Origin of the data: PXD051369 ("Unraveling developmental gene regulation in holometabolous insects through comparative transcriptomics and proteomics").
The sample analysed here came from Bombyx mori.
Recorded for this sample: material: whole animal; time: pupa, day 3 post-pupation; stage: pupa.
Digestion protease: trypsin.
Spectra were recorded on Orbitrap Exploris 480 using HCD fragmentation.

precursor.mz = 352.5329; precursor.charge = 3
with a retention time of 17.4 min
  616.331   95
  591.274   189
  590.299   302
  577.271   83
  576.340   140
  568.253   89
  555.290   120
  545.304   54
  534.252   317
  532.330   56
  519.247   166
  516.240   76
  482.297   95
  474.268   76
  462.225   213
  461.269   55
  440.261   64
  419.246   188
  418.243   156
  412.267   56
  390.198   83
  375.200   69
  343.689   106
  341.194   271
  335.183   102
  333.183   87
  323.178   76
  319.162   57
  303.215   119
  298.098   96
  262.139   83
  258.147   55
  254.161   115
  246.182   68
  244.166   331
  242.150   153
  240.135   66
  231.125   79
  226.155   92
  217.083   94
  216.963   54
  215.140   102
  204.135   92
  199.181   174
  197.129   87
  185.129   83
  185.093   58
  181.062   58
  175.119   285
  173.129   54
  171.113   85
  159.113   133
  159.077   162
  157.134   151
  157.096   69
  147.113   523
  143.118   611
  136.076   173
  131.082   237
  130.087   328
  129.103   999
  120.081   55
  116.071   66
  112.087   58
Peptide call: RPSVDEKPK (0.99)
Formula: C45H78N14O15 | Theoretical neutral mass: 1054.5771 Da | Mass error: -0.2 ppm | Matched intensity: 34% | Cleavages seen: 6 of 8 | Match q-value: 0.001 | From protein: Pre-mRNA-processing factor 39 (A0A8R1WG01) | Location: 312-320 | Organism: Bombyx mori | Neutral mass: 1054.577 Da | Residues whose order the peaks leave open: R1-P2, E6-K7
Assignments:
y1-H2O 129.103
y1 147.113
y2 244.166
y1-NH3 130.087
b3 341.194
y4-H2O++ 242.150
b5 555.290
b2 254.161
y5 616.331
y2-H2O 226.155
b4 440.261
immonium R-NH3 112.087
a4 412.267